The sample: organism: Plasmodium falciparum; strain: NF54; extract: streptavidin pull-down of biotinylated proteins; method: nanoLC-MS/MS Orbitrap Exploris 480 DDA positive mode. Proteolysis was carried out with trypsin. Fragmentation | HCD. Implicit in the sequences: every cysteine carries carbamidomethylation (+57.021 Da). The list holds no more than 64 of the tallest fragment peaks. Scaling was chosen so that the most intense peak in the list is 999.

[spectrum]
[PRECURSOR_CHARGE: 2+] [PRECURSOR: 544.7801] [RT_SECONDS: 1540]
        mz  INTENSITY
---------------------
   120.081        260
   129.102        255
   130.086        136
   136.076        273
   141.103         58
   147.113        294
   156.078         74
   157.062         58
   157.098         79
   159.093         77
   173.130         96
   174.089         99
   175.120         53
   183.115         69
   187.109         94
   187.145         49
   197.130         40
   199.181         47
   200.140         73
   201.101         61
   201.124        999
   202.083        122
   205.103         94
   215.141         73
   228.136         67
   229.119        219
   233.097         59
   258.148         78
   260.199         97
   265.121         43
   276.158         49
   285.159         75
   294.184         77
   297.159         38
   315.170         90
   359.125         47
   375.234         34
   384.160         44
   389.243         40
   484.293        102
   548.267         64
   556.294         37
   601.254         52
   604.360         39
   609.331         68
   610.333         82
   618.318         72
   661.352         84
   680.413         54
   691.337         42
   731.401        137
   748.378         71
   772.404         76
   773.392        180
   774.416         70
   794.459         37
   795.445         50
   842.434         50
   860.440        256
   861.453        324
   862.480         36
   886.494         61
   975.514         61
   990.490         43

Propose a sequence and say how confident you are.
DIELNDEIK
Conf.: very strong
Other candidates: nothing close

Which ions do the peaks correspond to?
- 147.113: y_1
- 260.199: y_2
- 389.243: y_3
- 618.318: y_5
- 731.401: y_6
- 860.440: y_7
- 229.119: b_2
- 129.102: y_1-H2O
- 130.086: y_1-NH3
- 842.434: y_7-H2O
- 201.124: a_2
- 359.125: int NDE